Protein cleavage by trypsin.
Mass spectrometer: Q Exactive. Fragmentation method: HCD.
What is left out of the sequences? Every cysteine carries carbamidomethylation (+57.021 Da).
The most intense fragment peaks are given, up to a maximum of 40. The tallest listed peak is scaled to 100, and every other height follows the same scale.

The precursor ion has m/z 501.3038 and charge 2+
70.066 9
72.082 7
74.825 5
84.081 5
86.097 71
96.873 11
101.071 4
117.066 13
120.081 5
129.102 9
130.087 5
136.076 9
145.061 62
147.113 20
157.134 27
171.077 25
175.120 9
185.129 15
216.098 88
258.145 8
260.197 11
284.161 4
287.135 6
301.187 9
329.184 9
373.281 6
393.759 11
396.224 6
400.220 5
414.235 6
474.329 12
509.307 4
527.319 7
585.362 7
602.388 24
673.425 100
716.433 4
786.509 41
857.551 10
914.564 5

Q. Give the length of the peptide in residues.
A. Residues: 10.

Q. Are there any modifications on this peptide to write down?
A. No modification to report.

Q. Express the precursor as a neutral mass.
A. By the relation M = (m/z − 1.00728) × 2, M is 1000.593 Da.

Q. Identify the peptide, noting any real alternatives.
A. SGALAQTLLK, secure

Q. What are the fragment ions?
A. imm(K-NH3) (84.081); imm(L/I) (86.097); imm(Q) (101.071); a2+ (117.066); y1-H2O+ (129.102); y1-NH3+ (130.087); b2+ (145.061); y1+ (147.113); internal-AL-CO (157.134); internal-AL (185.129); b3+ (216.098); y2+ (260.197); a4+ (301.187); b4+ (329.184); y3+ (373.281); y7++ (393.759); b5+ (400.220); internal-LAQT (414.235); y4+ (474.329); y5-NH3+ (585.362); y5+ (602.388); y6+ (673.425); y7+ (786.509); y8+ (857.551); y9+ (914.564)

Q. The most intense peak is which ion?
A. m/z 673.425 represents y6+, namely the last 6 residues (AQTLLK), charge 1+.